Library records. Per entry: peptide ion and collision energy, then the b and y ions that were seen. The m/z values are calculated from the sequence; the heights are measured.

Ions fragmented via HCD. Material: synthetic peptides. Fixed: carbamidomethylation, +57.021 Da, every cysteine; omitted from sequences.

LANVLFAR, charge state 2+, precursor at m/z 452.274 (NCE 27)
175.119	7% = y1
185.128	34% = b2
246.156	6% = y2
299.171	27% = b3
360.214	1% = y6++
393.224	32% = y3
398.240	8% = b4
506.309	79% = y4
511.324	1% = b5
605.377	29% = y5
719.420	100% = y6
790.457	38% = y7

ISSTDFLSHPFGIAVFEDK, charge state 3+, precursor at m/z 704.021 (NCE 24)
147.113	7% = y1
201.123	46% = b2
262.140	4% = y2
504.230	3% = b5
538.251	6% = y4
561.795	8% = y10++
630.325	5% = y11++
637.319	8% = y5
673.841	13% = y12++
708.356	5% = y6
730.383	13% = y13++
803.917	23% = y14++
861.430	26% = y15++
878.462	91% = y8
911.954	23% = y16++
955.470	100% = y17++
998.986	63% = y18++
1122.583	11% = y10

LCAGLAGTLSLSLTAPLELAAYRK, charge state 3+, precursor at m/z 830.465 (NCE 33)
147.113	3% = y1
274.122	48% = b2
303.214	4% = y2
345.159	13% = b3
402.181	28% = b4
466.277	7% = y3
515.265	8% = b5
530.811	22% = y9++
537.314	12% = y4
566.330	10% = y10++
586.302	8% = b6
608.352	17% = y5
673.396	4% = y12++
716.912	6% = y13++
721.436	19% = y6
744.371	4% = b8
773.454	3% = y14++
816.970	7% = y15++
850.478	11% = y7
857.455	3% = b9
873.512	4% = y16++
924.035	5% = y17++
944.487	3% = b10
952.546	21% = y18++
963.562	5% = y8
988.065	20% = y19++
1044.607	7% = y20++
1057.571	3% = b11
1060.615	100% = y9
1073.118	10% = y21++
1108.636	15% = y22++
1131.652	37% = y10
1188.651	3% = y23++
1232.700	48% = y11
1345.784	16% = y12
1432.816	30% = y13
1545.900	10% = y14
1632.932	12% = y15

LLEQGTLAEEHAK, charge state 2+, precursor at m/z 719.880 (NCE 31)
147.113	16% = y1
218.150	9% = y2
227.175	65% = b2
355.209	27% = y3
356.218	19% = b3
478.246	12% = y9++
484.251	21% = y4
542.275	10% = y10++
606.796	15% = y11++
613.294	28% = y5
663.338	8% = y12++
684.331	64% = y6
797.415	43% = y7
898.463	28% = y8
955.484	100% = y9
1083.543	27% = y10
1084.552	7% = b10
1212.585	54% = y11
1325.670	6% = y12

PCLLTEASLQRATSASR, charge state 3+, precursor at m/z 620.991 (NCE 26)
175.119	1% = y1
258.091	35% = b2
371.175	23% = b3
484.259	7% = b4
574.313	13% = y11++
585.307	2% = b5
638.834	15% = y12++
689.358	66% = y13++
745.900	60% = y14++
802.442	100% = y15++
882.457	48% = y16++

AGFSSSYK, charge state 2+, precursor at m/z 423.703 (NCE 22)
129.066	27% = b2
147.113	4% = y1
276.134	11% = b3
286.140	1% = y5++
310.176	3% = y2
359.674	68% = y6++
363.166	5% = b4
388.185	5% = y7++
397.208	5% = y3
450.198	1% = b5
484.240	27% = y4
537.230	1% = b6
571.272	100% = y5
718.341	65% = y6
775.362	70% = y7

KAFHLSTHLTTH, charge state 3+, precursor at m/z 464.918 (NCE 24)
156.077	62% = y1
200.139	6% = b2
257.124	9% = y2
299.179	6% = b5++
304.661	27% = y5++
342.695	7% = b6++
355.185	7% = y6++
358.172	15% = y3
398.701	8% = y7++
455.243	20% = y8++
461.748	24% = b8++
471.256	34% = y4
484.267	14% = b4
518.290	19% = b9++
523.773	24% = y9++
568.814	6% = b10++
597.307	42% = y10++
608.315	12% = y5
619.338	17% = b11++
632.825	100% = y11++
709.363	7% = y6
785.430	7% = b7
796.395	13% = y7
909.479	6% = y8

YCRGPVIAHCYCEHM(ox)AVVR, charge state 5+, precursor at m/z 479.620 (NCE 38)
175.119	74% = y1
240.605	17% = b3++
269.116	11% = b4++
274.187	27% = y2
324.101	20% = b2
364.697	6% = y6++
373.256	32% = y3
444.293	100% = y4
480.202	8% = b3
493.209	15% = y11+++
509.234	19% = y8++
527.766	5% = b9++
537.224	34% = b4
590.766	6% = y9++
591.328	12% = y5
607.781	18% = b10++
670.781	12% = y10++
728.387	11% = y6
733.345	20% = b6
739.310	6% = y11++
846.429	8% = b7
857.430	5% = y7
917.466	12% = b8
1017.460	7% = y8

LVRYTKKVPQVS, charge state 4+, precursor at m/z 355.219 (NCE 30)
106.050	100% = y1
185.134	3% = b3++
205.118	6% = y2
213.160	7% = b2
297.192	4% = b7+++
317.190	2% = b5++
330.215	3% = b8+++
362.566	10% = b9+++
369.261	8% = b3
381.237	4% = b6++
405.252	10% = b10+++
438.275	16% = b11+++
445.285	17% = b7++
494.819	59% = b8++
543.345	11% = b9++
607.374	34% = b10++
633.372	10% = b5
761.467	17% = b6
889.562	12% = b7
988.630	14% = b8

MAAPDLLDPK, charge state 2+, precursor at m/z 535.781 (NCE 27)
147.113	2% = y1
203.085	73% = b2
244.166	69% = y2
274.122	47% = b3
359.193	5% = y3
399.224	29% = y7++
434.742	18% = y8++
470.261	1% = y9++
472.277	3% = y4
486.202	1% = b5
585.361	7% = y5
599.286	2% = b6
700.388	8% = y6
712.370	1% = b7
797.440	100% = y7
827.397	5% = b8
868.477	49% = y8
939.515	33% = y9

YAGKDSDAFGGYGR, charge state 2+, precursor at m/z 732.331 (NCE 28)
232.140	9% = y2
235.108	17% = b2
292.129	8% = b3
509.247	28% = y5
535.251	24% = b5
586.770	19% = y11++
615.281	100% = y12++
622.283	8% = b6
650.799	47% = y13++
656.315	23% = y6
727.352	44% = y7
737.310	21% = b7
808.347	8% = b8
842.379	22% = y8
929.411	47% = y9
1044.438	95% = y10
1229.555	25% = y12

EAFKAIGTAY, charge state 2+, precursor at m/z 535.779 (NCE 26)
182.081	100% = y1
201.087	9% = b2
253.118	52% = y2
348.155	7% = b3
411.187	7% = y4
445.243	5% = b9++
476.250	2% = b4
547.287	3% = b5
660.372	8% = b6
723.404	7% = y7
818.441	16% = b8
870.472	18% = y8
889.478	26% = b9

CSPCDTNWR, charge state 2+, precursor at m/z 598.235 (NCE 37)
175.119	40% = y1
248.070	13% = b2
361.198	7% = y2
474.703	40% = y7++
576.289	47% = y4
691.316	34% = y5
851.346	82% = y6
948.399	100% = y7
1035.431	8% = y8

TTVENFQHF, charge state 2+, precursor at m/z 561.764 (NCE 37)
166.086	3% = y1
203.103	39% = b2
302.171	1% = b3
303.145	100% = y2
431.204	11% = y3
545.257	2% = b5
578.272	10% = y4
692.315	21% = y5
692.325	21% = b6
821.358	32% = y6
920.426	22% = y7
1021.474	3% = y8